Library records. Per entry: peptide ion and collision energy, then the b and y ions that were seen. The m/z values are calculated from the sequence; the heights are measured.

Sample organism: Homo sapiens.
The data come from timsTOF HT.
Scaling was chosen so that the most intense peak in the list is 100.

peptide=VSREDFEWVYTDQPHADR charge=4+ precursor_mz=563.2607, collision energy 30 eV
290.146 64 y2
361.183 87 y3
470.218 100 y8^2
498.242 33 y4
525.238 49 b8^2
551.749 49 y9^2
587.278 29 b5
595.295 40 y5
601.283 80 y10^2
723.353 44 y6
734.347 64 b6
838.380 45 y7
863.389 72 b7
1049.469 24 b8
1102.491 44 y9

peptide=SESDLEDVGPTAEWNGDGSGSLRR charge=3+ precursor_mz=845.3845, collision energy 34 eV
419.141 82 b4
532.225 81 b5
602.794 73 y11^2
661.268 46 b6
801.885 75 y15^2
830.395 87 y16^2
879.930 73 y17^2
904.460 30 y9
932.384 30 b9
937.443 25 y18^2
1001.964 100 y19^2
1058.506 77 y20^2
1116.020 75 y21^2
1159.536 94 y22^2
1333.624 31 y12

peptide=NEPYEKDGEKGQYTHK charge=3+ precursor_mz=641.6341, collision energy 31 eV
244.093 72 b2
284.172 54 y2
431.233 70 y7^2
581.778 86 y10^2
633.251 44 b5
676.341 43 y5
733.363 58 y6
791.878 95 y13^2
840.405 94 y14^2
876.373 100 b7
888.895 44 b15^2
933.395 48 b8
1047.522 44 y9
1639.724 19 b14

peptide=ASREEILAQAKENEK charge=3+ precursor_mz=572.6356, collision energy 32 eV
276.155 70 y2
287.135 100 b5^2
359.690 36 y6^2
572.322 20 y10^2
573.263 38 b5
647.336 13 y5
686.347 13 b6
718.373 81 y6
720.876 30 b13^2
785.397 22 b14^2
799.431 9 b7
846.432 45 y7
870.468 24 b8
917.469 33 y8

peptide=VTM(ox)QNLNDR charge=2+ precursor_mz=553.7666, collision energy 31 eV
201.123 99 b2
290.146 100 y2
404.189 25 y3
517.273 63 y4
631.316 34 y5
759.374 94 y6
817.387 72 b7
906.410 53 y7
1007.457 47 y8

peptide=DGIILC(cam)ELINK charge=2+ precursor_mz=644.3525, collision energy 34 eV
261.156 43 y2
286.140 29 b3
374.240 24 y3
399.224 32 b4
487.324 24 y4
512.308 100 b5
616.366 40 y5
672.339 45 b6
776.397 26 y6
801.381 29 b7
889.481 34 y7
914.465 25 b8
1002.565 50 y8

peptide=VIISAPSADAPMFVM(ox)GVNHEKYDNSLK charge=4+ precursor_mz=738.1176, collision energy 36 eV
326.244 100 b3
413.276 72 b4
461.272 48 y4
484.313 32 b5
576.299 25 y5
581.366 43 b6
668.398 35 b7
673.839 65 y11^2
702.349 29 y12^2
739.435 19 b8
775.867 57 y13^2
825.401 60 y14^2
854.462 34 b9
898.935 79 y15^2
925.499 70 b10
977.482 63 b19^2
996.500 17 y8
1012.982 64 y17^2
1048.501 49 y18^2
1141.533 43 y20^2
1153.592 43 b12
1185.049 24 y21^2
1233.575 86 y22^2

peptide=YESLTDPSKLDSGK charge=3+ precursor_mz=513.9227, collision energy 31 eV
204.134 31 y2
291.166 39 y3
293.113 100 b2
367.706 36 y7^2
380.145 31 b3
406.193 29 y4
416.232 51 y8^2
473.746 40 y9^2
511.245 26 b9^2
519.277 24 y5
524.269 44 y10^2
580.812 36 y11^2
594.277 54 b5
624.328 39 y12^2
647.372 24 y6
688.849 31 y13^2
709.304 65 b6
734.404 70 y7
831.457 49 y8
893.389 34 b8
946.484 33 y9
1047.532 43 y10
1160.616 62 y11

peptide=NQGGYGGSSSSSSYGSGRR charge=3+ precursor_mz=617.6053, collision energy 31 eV
532.295 72 y5
609.279 56 y12^2
637.790 83 y13^2
666.300 100 y14^2
747.832 66 y15^2
776.343 90 y16^2
782.390 41 y7
804.854 66 y17^2

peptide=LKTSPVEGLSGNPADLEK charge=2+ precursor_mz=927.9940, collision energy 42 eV
276.155 100 y2
389.239 20 y3
430.266 77 b4
504.266 20 y4
626.387 32 b6
672.356 16 y6
755.430 17 b7
843.421 35 y8
925.535 22 b9
930.453 70 y9
1012.567 18 b10
1100.558 18 y11
1229.601 34 y12
1351.722 20 b14
1613.802 13 y16

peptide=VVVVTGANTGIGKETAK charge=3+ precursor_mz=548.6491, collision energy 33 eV
298.213 36 b3
319.198 36 y3
498.329 61 b5
509.780 95 y10^2
545.299 53 y11^2
573.809 100 y12^2
576.335 39 y5
624.333 41 y13^2
633.357 34 y6
673.867 87 y14^2
723.402 53 y15^2
746.441 21 y7
803.462 19 y8
904.510 46 y9
1018.553 17 y10
1089.590 44 y11
1146.611 24 y12
1247.659 29 y13

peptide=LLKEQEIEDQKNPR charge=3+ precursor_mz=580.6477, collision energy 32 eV
227.175 32 b2
272.172 45 y2
321.688 31 y5^2
371.211 22 b6^2
379.201 14 y6^2
386.215 15 y3
484.313 48 b4
500.265 29 y8^2
514.310 30 y4
549.787 22 b9^2
564.786 35 y9^2
612.372 42 b5
628.815 17 y10^2
642.368 27 y5
693.336 32 y11^2
741.414 52 b6
757.384 100 y12^2
757.395 64 y6
813.926 23 y13^2
854.498 8 b7
886.438 20 y7
983.541 9 b8
999.522 17 y8
1098.568 17 b9
1128.564 14 y9
1256.623 17 y10
1385.666 17 y11